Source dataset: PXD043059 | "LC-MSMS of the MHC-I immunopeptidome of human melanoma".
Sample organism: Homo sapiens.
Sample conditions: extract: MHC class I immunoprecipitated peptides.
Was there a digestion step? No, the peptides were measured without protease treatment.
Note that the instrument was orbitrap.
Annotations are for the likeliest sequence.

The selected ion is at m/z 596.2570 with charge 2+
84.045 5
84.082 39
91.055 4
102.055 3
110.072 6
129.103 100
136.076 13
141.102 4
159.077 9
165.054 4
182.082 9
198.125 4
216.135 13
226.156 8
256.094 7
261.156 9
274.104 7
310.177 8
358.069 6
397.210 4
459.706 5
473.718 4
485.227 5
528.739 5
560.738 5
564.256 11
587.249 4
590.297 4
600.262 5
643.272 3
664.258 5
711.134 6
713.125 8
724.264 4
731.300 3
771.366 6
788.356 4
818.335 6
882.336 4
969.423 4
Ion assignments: y1 +Y = 182.082, y2 +K = 310.177, y3 +S = 397.210, y5 +DM = 643.272, y6 +K = 771.366, y7^2+ +M(ox) = 459.706, y9^2+ +SD = 560.738, b2 +AS = 159.077, b3 +D = 274.104, b6 +M(ox)KD = 664.258, b8 +MS = 882.336, y9-64^2+ = 528.739, b3-18 = 256.094, b6-64 = 600.262, b7-64 = 731.300, b8-64 = 818.335, parent-64^2+ = 564.256, parent-18^2+ = 587.249, imm. K-17 = 84.082, imm. Y = 136.076
Best match: ASDM(ox)KDMSKY (secure)
PTMs: oxidation on M4 | Molecular formula: C48H78N12O19S2 | Matched intensity: 43% | From protein: Suppressor of IKBKE 1 (SIKE1, Q9BRV8) | Protein positions: 58-67 | Species: Homo sapiens